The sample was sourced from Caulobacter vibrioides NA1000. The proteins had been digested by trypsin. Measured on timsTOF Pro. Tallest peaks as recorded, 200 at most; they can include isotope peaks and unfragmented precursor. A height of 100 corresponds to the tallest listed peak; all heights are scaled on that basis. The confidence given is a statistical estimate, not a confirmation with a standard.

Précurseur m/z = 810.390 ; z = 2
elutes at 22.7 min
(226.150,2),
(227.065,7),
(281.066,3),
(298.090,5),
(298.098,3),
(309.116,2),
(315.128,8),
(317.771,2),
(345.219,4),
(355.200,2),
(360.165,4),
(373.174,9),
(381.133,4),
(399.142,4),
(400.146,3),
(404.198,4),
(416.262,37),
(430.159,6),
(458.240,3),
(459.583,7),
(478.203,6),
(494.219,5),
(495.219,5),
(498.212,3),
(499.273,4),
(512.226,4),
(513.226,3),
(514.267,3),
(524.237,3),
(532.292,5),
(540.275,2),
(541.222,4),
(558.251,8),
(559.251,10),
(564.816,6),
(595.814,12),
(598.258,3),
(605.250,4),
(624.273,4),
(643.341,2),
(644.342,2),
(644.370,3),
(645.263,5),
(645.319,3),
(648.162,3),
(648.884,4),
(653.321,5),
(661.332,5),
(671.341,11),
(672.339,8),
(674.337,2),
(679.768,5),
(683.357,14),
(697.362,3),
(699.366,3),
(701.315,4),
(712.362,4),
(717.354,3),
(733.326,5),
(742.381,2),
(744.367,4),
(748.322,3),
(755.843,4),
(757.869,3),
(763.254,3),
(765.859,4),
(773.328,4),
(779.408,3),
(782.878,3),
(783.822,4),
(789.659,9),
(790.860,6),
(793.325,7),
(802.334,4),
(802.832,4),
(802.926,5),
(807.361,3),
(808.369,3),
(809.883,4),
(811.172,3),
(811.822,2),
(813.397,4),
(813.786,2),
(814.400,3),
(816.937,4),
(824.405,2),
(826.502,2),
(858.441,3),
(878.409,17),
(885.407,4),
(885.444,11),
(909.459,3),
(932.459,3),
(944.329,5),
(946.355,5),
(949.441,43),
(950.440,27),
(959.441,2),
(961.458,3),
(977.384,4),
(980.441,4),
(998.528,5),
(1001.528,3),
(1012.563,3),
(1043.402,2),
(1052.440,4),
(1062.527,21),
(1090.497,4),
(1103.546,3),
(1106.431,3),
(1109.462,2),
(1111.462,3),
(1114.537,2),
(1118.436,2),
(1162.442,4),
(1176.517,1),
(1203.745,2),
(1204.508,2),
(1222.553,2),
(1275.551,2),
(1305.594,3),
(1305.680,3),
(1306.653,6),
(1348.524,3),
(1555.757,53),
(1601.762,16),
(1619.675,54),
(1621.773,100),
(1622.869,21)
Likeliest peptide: GGAEDKIAAM[+15.9949]EDAGIR (prob. 99%)
Modifications: oxidation on M10
Bonds covered: 8 of 15
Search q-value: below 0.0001
Protein: Succinate--CoA ligase [ADP-forming] subunit alpha (sucD, A0A0H3C3C4)
Protein's organism: Caulobacter vibrioides
Observed mass: 1618.765 Da
Peaks accounted for:
y3	345.219
y4	416.262
y7	807.361
y8	878.409
y9	949.441
y10	1062.527
y11++	595.814
y12++	653.321
b4	315.128
b5	430.159
b6	558.251
b7	671.341
b8	742.381
b9	813.397
b12	1204.508
b13	1275.551
y5-NH3	514.267
y8-CH4SO	814.400
y9-CH4SO	885.444
y10-CH4SO	998.528
y14-H2O++	744.367
b6-NH3	541.222
a7	643.341
a12	1176.517
int(EDK)	373.174
a7 13C	644.342
b7 13C	672.339
y7 13C	808.369
y9 13C	950.440